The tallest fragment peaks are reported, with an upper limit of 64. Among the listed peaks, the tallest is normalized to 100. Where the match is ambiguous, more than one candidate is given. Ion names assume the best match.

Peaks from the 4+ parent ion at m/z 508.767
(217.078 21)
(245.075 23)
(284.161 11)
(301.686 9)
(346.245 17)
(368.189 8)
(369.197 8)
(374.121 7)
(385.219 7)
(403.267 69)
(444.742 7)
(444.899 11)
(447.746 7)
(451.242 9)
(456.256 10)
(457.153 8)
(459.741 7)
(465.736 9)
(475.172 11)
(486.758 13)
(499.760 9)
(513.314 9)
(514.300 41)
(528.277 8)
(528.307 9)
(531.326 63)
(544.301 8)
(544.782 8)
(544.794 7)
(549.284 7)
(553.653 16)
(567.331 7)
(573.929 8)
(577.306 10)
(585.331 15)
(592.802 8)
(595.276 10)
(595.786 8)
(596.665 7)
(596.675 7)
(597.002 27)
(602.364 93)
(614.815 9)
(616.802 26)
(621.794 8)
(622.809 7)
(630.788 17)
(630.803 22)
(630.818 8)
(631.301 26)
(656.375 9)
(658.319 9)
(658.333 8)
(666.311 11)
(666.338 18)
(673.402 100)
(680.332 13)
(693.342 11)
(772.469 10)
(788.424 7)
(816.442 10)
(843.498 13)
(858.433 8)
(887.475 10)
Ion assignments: 673.402 -> y7; 602.364 -> y6; 403.267 -> y4; 531.326 -> y5; 514.300 -> y5-NH3; 631.301 -> b11++ isotope; 245.075 -> b2; 630.803 -> b11++; 217.078 -> a2; 346.245 -> y3; 553.653 -> y16+++; 585.331 -> y6-NH3; 680.332 -> b12++; 843.498 -> y9; 475.172 -> b4; 772.469 -> y8; 595.276 -> b10++; 656.375 -> y7-NH3; 301.686 -> y6++; 457.153 -> b4-H2O; 858.433 -> b7; 621.794 -> b11-H2O++; 596.665 -> y17+++; 385.219 -> int(AQGK); 374.121 -> b3
Proposed peptides: {"DEETVRKAMEAVAAQGKAK": "99%"}
Elemental formula: C84H146N26O30S
Explained intensity: 62%
Backbone bonds with an ion: 11 of 18
From protein: Phosphoglycerate mutase 2 (Pgam2, O70250)
Location: 235-253
Taxon: Mus musculus
Neutral mass: 2031.039 Da

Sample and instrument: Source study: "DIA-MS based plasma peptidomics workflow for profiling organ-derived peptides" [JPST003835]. In terms of species, the sample is from Mus musculus. The sample: material: kidney; extract: endogenous peptide extract. The peptides were not produced by a protease digestion step. Acquisition instrument: timsTOF HT.